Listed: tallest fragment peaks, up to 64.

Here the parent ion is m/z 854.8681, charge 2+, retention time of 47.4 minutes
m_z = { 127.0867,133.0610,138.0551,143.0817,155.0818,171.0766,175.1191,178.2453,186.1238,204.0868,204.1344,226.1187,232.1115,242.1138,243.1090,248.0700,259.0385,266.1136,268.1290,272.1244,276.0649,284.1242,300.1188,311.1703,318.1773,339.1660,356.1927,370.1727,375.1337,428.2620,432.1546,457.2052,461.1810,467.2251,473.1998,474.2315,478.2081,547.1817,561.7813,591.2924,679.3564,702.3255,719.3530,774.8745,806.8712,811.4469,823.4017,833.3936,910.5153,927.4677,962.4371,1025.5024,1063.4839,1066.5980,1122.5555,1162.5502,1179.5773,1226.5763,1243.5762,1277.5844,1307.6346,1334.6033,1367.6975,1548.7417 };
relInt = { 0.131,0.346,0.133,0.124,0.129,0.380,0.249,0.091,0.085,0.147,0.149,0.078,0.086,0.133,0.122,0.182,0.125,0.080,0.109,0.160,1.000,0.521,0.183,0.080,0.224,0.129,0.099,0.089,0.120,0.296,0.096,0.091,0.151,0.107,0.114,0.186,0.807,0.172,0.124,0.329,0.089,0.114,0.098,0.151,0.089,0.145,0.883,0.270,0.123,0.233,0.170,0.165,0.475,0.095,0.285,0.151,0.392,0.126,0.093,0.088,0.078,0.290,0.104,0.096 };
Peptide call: no confident match
Precursor neutral mass: 1707.722 Da

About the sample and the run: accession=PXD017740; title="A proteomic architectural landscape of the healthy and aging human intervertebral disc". Organism(s): Homo sapiens. The sample: material: intervertebral disc; extract: 4M guanidine hydrochloride extract, tryptic peptides; fraction: high pH reversed-phase fraction 2. Proteins were digested with trypsin. Run on Orbitrap Fusion Lumos, fragmented with HCD.